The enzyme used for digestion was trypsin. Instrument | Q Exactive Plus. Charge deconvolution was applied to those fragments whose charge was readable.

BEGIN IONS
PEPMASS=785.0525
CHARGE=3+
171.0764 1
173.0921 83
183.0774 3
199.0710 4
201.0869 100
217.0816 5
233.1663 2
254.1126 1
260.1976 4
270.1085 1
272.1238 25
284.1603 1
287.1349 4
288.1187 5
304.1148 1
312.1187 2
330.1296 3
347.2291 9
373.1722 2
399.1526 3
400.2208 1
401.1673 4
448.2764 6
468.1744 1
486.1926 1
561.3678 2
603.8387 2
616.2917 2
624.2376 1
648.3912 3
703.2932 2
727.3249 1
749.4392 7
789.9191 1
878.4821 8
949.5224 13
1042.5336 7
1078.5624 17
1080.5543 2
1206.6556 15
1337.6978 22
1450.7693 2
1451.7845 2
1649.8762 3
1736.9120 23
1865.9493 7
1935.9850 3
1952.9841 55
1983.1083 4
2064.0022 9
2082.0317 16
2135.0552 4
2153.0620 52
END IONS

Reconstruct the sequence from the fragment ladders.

The precursor is at m/z 785.0525, its charge is 3+, and its neutral mass is 2352.136 Da.

y ladder, read from the C-terminal end, beginning with water plus a proton (19.018):
y2 260.1976: +241.1798 = a gap consistent with K + L/I
y3 347.2291: +87.0315 = S
y4 448.2764: +101.0473 = T
y6 648.3912: +200.1148 = a gap consistent with L/I + S, or T + V
y7 749.4392: +101.0480 = T
y8 878.4821: +129.0429 = E
y9 949.5224: +71.0403 = A
y10 1078.5624: +129.0400 = E
y11 1206.6556: +128.0932 = K
y12 1337.6978: +131.0422 = M
y13 1450.7693: +113.0715 = L/I
y15 1649.8762: +199.1069 = a gap consistent with A + Q
y16 1736.9120: +87.0358 = S
y17 1865.9493: +129.0373 = E
y18 1952.9841: +87.0348 = S
y19 2082.0317: +129.0476 = E
y20 2153.0620: +71.0303 = A
Gap between the last y ion and the whole peptide (MH+): 200.08 = a gap consistent with A + E

b ladder, starting at 1.007 for a proton, read from the N-terminus:
b2 201.0869: +200.0796 = a gap consistent with A + E
b3 272.1238: +71.0369 = A
b4 401.1673: +129.0435 = E

Sequence with mass gaps: [gap 200.0796]AESES[gap 199.1069]LMKEAET[gap 200.1148]TS[gap 241.1798]. Each L may be isoleucine.

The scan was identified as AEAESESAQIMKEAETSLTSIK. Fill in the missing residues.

AE accounts for the 200.0796 gap (calc. 200.080).
AQ accounts for the 199.1069 gap (calc. 199.096).
SL accounts for the 200.1148 gap (calc. 200.116).
IK accounts for the 241.1798 gap (calc. 241.179).
The whole peptide comes to 2352.137 Da, against 2352.136 measured.

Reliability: 99%
Annotated peaks: 260.1976 y2, 347.2291 y3, 448.2764 y4, 648.3912 y6, 749.4392 y7, 878.4821 y8, 949.5224 y9, 1078.5624 y10, 1206.6556 y11, 603.8387 y11^2+, 1337.6978 y12, 1450.7693 y13, 789.9191 y14^2+, 1649.8762 y15, 1736.9120 y16, 1865.9493 y17, 1952.9841 y18, 2082.0317 y19, 2153.0620 y20, 201.0869 b2, 272.1238 b3, 401.1673 b4, 2064.0022 y19-18, 2135.0552 y20-18, 183.0774 b2-18, 254.1126 b3-18, 173.0921 a2, 373.1722 a4, 199.0710 ES-18 internal, 217.0816 ES internal, 270.1085 AES-18 internal, 287.1349 SAQ internal, 288.1187 AES internal, 304.1148 SES internal, 312.1187 EAE-18 internal, 330.1296 EAE internal, 400.2208 SAQI internal, 1451.7845 y13 isotope